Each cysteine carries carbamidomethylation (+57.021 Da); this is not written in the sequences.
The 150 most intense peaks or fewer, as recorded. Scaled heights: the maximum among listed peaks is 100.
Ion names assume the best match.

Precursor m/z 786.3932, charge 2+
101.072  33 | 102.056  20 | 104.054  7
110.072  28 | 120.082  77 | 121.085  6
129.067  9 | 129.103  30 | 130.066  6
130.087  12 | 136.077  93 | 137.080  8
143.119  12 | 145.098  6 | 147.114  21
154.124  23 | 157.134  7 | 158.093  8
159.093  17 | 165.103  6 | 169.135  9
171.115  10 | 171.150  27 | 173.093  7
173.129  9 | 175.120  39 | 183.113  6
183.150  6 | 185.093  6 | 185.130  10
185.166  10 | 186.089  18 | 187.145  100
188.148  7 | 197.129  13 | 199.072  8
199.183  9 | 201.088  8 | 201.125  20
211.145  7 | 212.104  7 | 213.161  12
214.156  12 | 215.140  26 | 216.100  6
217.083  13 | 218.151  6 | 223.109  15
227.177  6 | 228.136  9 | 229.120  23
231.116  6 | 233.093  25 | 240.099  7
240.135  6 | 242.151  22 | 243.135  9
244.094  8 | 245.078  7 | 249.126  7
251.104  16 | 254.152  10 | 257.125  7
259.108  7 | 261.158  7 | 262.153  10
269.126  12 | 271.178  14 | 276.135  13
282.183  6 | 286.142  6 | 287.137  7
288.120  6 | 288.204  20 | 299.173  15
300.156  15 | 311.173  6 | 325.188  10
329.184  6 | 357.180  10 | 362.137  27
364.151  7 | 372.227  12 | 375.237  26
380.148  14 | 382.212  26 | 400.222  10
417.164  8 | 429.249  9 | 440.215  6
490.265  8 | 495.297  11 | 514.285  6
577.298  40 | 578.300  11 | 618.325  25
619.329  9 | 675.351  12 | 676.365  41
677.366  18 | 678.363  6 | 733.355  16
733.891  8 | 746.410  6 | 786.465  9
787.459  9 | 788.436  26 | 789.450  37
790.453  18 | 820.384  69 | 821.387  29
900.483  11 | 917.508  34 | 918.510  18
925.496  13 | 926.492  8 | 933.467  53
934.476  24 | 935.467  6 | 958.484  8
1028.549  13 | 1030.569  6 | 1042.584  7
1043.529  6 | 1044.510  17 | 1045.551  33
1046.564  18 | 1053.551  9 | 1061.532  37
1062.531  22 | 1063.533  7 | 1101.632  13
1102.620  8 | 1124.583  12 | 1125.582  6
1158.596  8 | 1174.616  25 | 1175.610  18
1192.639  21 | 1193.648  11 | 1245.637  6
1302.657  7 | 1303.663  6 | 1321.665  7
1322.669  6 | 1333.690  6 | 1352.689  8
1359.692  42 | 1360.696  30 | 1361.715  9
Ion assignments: 175.120 (y1), 262.153 (y2), 375.237 (y3), 490.265 (y4), 577.298 (y5), 676.365 (y6), 789.450 (y7), 917.508 (y8), 1192.639 (y10), 251.104 (b2), 380.148 (b3), 158.093 (y1-NH3), 900.483 (y8-NH3), 1028.549 (y9-NH3), 514.285 (y9-H2O^2), 1174.616 (y10-H2O), 233.093 (b2-H2O), 362.137 (b3-H2O), 223.109 (a2), 364.151 (internal-SEF), 101.072 (Imm-Q), 102.056 (Imm-E), 120.082 (Imm-F), 136.077 (Imm-Y), 121.085 (Imm-F iso1), 137.080 (Imm-Y iso1), 578.300 (y5 iso1), 677.366 (y6 iso1), 678.363 (y6 iso2), 790.453 (y7 iso1), 918.510 (y8 iso1), 1175.610 (y10-H2O iso1), 1193.648 (y10 iso1)
Plausible peptides:
1. YSEFQQLVSDLSR	0.99
Modified residues: none
Calculated monoisotopic mass: 1570.7627 Da
Protein: Vam7p (CAALFM_C600240CA, A0A1D8PPA3)
Position in protein: 35-47
Species: Candida albicans
Precursor neutral mass: 1570.772 Da
Residues whose order the peaks leave open: Y1-S2, F4-Q5

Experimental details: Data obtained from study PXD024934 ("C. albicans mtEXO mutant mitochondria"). The sample analysed here came from Candida albicans. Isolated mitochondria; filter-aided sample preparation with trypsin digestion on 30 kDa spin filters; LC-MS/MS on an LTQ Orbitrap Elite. Experimental condition: material: isolated mitochondria; extract: FASP trypsin digest. Digest: trypsin. Instrument used: LTQ Orbitrap Elite. Fragmentation used: HCD.